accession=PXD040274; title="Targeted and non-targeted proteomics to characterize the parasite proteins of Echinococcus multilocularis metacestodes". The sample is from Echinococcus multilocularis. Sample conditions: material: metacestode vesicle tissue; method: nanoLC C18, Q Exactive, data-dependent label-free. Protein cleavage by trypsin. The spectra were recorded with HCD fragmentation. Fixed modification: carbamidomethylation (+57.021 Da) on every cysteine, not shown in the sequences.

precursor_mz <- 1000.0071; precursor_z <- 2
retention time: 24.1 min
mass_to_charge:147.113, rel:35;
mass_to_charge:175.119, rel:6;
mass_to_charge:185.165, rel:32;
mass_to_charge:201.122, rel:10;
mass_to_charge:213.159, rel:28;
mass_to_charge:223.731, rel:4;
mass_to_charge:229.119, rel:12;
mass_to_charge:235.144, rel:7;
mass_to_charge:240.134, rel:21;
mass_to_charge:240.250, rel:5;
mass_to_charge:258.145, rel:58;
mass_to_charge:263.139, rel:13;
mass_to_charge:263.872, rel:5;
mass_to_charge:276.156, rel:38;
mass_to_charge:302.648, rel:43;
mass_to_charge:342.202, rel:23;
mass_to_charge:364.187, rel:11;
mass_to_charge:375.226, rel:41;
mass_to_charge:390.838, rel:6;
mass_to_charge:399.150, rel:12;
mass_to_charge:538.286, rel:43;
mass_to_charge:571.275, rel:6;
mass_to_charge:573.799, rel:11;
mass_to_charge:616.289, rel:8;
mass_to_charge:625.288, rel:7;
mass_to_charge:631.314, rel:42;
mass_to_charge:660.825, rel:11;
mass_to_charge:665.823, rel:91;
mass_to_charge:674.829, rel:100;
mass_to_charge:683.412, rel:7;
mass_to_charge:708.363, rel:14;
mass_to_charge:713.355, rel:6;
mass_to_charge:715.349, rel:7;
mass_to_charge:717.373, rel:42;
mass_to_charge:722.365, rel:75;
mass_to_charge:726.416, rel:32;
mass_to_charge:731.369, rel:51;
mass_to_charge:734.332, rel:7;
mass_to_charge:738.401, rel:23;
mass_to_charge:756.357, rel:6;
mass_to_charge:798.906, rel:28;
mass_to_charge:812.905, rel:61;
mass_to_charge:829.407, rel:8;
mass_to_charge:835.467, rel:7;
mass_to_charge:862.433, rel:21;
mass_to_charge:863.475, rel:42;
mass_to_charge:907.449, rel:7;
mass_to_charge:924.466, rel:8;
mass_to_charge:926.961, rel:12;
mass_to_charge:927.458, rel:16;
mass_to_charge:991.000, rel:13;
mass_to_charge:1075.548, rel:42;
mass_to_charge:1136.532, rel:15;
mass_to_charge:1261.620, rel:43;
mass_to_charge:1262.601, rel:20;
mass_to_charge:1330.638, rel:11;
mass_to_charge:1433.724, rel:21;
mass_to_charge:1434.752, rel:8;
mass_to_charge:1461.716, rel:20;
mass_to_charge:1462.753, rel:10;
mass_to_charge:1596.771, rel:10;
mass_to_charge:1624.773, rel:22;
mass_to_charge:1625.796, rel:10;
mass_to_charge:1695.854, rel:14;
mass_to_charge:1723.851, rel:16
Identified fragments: 674.829 -> b12^2; 665.823 -> b12-H2O^2; 722.365 -> b13-H2O^2; 812.905 -> b14^2; 258.145 -> y2-H2O; 731.369 -> b13^2; 1261.620 -> b11; 538.286 -> y4; 1075.548 -> b9; 863.475 -> b7; 631.314 -> b11^2; 375.226 -> y3; 276.156 -> y2; 147.113 -> y1; 726.416 -> b6; 185.165 -> a2; 213.159 -> b2; 738.401 -> y6; 342.202 -> b3; 1624.773 -> b14; 862.433 -> b15^2; 1461.716 -> b13; 927.458 -> b16^2 iso1; 1723.851 -> b15; 1136.532 -> y10; 991.000 -> prec-H2O^2; 263.139 -> YV internal; 399.150 -> PDAD internal; 926.961 -> b16^2; 229.119 -> VE internal; 364.187 -> SLY internal; 573.799 -> b10^2; 1330.638 -> b12-H2O; 201.122 -> SL internal; 924.466 -> y8; 829.407 -> y14^2; 235.144 -> YV-CO internal; 907.449 -> y8-NH3; 715.349 -> y12^2
Shortlist:
1. IVEVERHPDADSLYVEK (99%)
Modifications: none | Chemical formula: C88H139N23O30 | Precursor error: -3.1 ppm | Explained intensity: 78% | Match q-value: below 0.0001 | Neutral mass: 1998.000 Da